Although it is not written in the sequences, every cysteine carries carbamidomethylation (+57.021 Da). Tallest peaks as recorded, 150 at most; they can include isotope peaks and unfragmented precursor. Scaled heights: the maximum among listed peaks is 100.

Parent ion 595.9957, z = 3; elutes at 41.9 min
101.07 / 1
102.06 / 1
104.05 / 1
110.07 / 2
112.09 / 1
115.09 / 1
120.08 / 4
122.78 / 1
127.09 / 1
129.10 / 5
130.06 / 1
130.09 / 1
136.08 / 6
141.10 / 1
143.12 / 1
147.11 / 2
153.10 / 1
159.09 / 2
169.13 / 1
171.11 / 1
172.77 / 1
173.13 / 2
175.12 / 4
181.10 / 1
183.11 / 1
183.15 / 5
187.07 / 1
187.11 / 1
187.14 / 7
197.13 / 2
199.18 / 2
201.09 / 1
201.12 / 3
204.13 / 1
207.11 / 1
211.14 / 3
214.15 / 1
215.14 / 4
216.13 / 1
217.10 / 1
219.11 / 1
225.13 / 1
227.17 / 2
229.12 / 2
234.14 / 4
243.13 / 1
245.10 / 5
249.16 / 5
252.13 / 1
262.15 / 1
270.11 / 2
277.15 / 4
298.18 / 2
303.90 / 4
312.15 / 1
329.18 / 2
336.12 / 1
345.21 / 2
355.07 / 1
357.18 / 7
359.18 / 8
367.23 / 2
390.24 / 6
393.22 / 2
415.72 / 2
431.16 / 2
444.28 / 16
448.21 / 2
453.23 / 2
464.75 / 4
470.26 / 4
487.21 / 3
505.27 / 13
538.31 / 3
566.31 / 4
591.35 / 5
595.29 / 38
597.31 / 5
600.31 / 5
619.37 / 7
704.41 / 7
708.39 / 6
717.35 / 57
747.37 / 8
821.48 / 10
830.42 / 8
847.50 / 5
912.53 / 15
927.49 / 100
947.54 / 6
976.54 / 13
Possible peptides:
1) LDQLIYIPLPDDKSR: 99%
Mods: none
Formula: C81H132N20O25
Precursor mass error: -1.1 ppm
Bond coverage: 10 of 14
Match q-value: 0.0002
Protein match: Cell division cycle protein 48 (PPAR00522_LOCUS7391, A0A6U0V8L6)
Position in protein: 641-655
Precursor neutral mass: 1784.965 Da
Labelled peaks:
mz,ion
101.07,imm(Q)
112.09,imm(R-NH3)
136.08,imm(Y)
175.12,y1+
183.15,int IP-CO
199.18,int LI-CO
201.12,a2+
211.14,int IP
216.13,int KS
227.17,int LI
229.12,b2+
249.16,int IY-CO
262.15,y2+
277.15,int IY
329.18,a3+
357.18,b3+
359.18,y6++
390.24,y3+
415.72,y7++
453.23,b4-NH3+
470.26,b4+
505.27,y4+
717.35,y6+
830.42,y7+
927.49,y8+

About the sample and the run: This sample is of Polytomella sp. SAG 198.80 origin. The proteins underwent trypsin digestion. Which instrument? Q Exactive HF.